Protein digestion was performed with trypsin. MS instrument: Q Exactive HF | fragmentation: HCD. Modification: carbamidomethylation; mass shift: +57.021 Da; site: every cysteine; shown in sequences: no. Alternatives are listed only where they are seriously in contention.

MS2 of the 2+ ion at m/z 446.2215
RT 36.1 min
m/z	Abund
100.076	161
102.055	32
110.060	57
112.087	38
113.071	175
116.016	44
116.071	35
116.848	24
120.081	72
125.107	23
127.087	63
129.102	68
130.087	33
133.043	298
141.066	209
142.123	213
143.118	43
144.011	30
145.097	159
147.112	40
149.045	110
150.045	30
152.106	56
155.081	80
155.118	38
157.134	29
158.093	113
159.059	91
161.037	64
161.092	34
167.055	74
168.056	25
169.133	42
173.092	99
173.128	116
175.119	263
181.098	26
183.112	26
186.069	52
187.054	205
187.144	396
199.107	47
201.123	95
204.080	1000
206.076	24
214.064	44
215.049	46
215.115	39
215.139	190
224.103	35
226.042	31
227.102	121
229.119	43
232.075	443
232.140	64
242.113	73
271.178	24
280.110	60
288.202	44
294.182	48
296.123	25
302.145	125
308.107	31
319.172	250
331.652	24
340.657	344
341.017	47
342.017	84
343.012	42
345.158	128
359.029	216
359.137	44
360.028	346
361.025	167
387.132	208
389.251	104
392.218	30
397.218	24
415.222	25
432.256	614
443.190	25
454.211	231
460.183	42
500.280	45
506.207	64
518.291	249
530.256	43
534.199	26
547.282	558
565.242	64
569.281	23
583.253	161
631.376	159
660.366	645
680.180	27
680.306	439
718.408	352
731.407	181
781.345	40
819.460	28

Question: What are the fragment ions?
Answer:
y1 +R: 175.12
y2 +G: 232.14
y3 +S: 319.17
y4 +I: 432.26
y5 +D: 547.28
y6 +L: 660.37
y7 +A: 731.41
b2 +CA: 232.08
b3 +L: 345.16
b4 +D: 460.18
y1-NH3: 158.09
y2-NH3: 215.12
y3-NH3: 302.15
y5-NH3: 530.26
b2-H2O: 214.06
a1: 133.04
a2: 204.08
imm R-NH3: 112.09

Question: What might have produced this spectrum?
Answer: CALDISGR
Estimated confidence: 0.99